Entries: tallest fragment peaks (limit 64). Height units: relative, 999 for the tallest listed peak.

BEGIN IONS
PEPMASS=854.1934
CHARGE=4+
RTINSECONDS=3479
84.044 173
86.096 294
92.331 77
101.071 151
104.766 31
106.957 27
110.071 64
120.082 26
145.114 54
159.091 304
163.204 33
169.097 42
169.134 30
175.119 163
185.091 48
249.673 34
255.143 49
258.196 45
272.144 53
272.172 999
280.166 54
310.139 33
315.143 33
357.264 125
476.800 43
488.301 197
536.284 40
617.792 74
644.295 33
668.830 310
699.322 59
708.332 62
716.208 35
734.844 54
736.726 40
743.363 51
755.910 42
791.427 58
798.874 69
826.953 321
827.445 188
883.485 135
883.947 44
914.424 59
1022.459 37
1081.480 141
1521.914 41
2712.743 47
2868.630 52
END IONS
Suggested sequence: [+144.1021]-IVMPPK[+144.1021]PDENTAALWQQLADAQSSFDPR
Assignment confidence: 0.90
Monoisotopic mass: 3412.7329 Da
Matched intensity: 62%
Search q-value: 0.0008
Stretches of unproven order: P4-T11, W15-A19, D20-Q22, S23-D26
Annotated peaks:
* 175.12 = y1 +R
* 272.17 = y2 +P
* 708.33 = y6
* 1022.46 = y9 +DAQ
* 258.20 = b1 +[+144.1021]-I
* 357.26 = b2 +V
* 488.30 = b3 +M
* 755.91 = b11^2
* 791.43 = b12^2 +A
* 826.95 = b13^2 +A
* 883.49 = b14^2 +L
* 255.14 = y2-17
* 315.14 = WQ internal
* 84.04 = imm(E-18)
* 86.10 = imm(L/I)
* 101.07 = imm(Q)
* 120.08 = imm(F)
* 159.09 = imm(W)

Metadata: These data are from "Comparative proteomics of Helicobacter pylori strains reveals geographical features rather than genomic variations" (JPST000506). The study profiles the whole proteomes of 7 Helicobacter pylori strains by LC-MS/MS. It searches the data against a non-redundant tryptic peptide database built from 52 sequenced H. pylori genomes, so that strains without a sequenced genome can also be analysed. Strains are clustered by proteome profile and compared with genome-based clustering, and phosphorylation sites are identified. Sample details: organism: Helicobacter pylori. Cleavage enzyme: trypsin.